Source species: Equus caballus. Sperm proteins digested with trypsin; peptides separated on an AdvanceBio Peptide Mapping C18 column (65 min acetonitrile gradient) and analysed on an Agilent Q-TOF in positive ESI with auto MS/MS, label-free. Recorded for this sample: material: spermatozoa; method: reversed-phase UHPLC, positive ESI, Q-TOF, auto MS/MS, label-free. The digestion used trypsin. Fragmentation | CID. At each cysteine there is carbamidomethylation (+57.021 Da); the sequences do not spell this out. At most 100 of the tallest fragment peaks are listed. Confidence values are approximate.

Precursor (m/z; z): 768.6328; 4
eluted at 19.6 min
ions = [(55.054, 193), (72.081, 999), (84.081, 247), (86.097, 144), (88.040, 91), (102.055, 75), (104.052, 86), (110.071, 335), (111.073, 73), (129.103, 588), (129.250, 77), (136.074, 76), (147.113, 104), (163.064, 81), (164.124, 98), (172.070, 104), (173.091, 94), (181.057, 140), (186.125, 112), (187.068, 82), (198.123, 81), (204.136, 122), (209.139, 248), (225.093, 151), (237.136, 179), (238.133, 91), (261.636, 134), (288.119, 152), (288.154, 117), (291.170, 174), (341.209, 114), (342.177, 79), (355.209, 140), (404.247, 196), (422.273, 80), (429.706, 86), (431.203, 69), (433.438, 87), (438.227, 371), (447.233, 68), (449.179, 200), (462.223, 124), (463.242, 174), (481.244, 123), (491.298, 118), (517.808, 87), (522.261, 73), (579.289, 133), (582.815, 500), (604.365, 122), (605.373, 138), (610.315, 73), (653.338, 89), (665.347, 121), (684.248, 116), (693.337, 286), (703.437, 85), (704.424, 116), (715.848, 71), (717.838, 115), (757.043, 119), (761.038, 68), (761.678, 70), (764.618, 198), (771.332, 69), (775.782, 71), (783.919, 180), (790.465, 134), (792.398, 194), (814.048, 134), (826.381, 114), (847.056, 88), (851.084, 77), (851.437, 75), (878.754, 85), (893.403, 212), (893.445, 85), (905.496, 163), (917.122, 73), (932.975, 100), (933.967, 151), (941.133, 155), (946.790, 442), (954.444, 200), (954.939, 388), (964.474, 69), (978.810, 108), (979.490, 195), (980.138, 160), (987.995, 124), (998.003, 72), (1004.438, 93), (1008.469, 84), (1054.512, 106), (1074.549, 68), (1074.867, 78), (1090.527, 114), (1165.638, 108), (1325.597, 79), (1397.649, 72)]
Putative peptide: HVGDLGNVTADENGKADVDMKDSVISLSGK
ID confidence: confident
Competing matches: nothing close
PTMs: none | Elemental formula: C127H211N37O49S | Calculated mass: 3070.4877 Da | Share of listed intensity explained: 51% | Protein: Superoxide dismutase [Cu-Zn] (SOD1, P00443) | Species: Equus caballus | Neutral mass: 3070.502 Da | Residues the ladder does not order: G3-L5, D11-D19, M20-K21, I25-S26
Peak identities: {"147.113": "y1", "204.136": "y2", "291.170": "y3", "404.247": "y4", "604.365": "y6", "703.437": "y7", "790.465": "y8", "905.496": "y9", "582.815": "y11²⁺", "1054.512": "y20²⁺", "978.810": "y29³⁺", "237.136": "b2", "522.261": "b5", "261.636": "b5²⁺", "579.289": "b6", "693.337": "b7", "792.398": "b8", "893.445": "b9", "447.233": "b9²⁺", "964.474": "b10", "954.444": "b19²⁺", "129.103": "y1-H2O", "186.125": "y2-H2O", "987.995": "y19-H2O²⁺", "438.227": "b9-H2O²⁺", "209.139": "a2", "288.119": "int. TAD", "288.154": "int. SLS", "72.081": "imm(V)", "84.081": "imm(K-NH3)", "86.097": "imm(L/I)", "88.040": "imm(D)", "102.055": "imm(E)", "104.052": "imm(M)", "110.071": "imm(H)", "111.073": "imm(H) isotope", "954.939": "b19²⁺ isotope"}